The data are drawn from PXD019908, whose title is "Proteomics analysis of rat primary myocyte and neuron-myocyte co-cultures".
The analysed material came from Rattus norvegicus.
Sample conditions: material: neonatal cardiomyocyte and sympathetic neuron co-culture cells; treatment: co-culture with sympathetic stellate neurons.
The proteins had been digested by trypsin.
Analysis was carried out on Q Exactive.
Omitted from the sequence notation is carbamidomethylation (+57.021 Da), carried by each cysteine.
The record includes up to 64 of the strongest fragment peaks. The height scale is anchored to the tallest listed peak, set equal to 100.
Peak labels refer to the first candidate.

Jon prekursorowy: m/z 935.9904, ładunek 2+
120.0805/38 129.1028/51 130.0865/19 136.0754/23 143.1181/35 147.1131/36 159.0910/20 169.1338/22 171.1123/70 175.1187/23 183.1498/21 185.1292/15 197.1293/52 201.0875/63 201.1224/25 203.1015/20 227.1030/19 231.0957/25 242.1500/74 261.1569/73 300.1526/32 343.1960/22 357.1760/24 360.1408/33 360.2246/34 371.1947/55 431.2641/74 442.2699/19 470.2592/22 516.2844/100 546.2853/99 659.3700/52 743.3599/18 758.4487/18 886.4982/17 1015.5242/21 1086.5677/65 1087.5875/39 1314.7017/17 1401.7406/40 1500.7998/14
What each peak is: 147.11 = y1 +K | 261.16 = y2 +N | 360.22 = y3 +V | 431.26 = y4 +A | 546.29 = y5 +N(+0.98) | 659.37 = y6 +L | 758.45 = y7 +V | 886.50 = y8 +Q | 1015.52 = y9 +E | 1086.57 = y10 +A | 1314.70 = y12 +DI | 1401.74 = y13 +S | 1500.80 = y14 +V | 171.11 = b2 +GL | 242.15 = b3 +A | 371.19 = b4 +E | 470.26 = b5 +V | 129.10 = y1-H2O | 130.09 = y1-NH3 | 343.20 = y3-NH3 | 143.12 = a2 | 442.27 = a5 | 185.13 = int. LA | 201.09 = int. AE | 357.18 = int. EQV
Best candidate: GLAEVSDIAEQVLN(+0.98)AVNK
Confidence: 0.99
Elemental formula: C80H135N21O30 | Calculated mass: 1869.9684 Da | Share of listed intensity explained: 67% | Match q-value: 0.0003 | Source protein: Retinoid-inducible serine carboxypeptidase (Scpep1, Q920A6) | Position in protein: 226-243 | Organism: Rattus norvegicus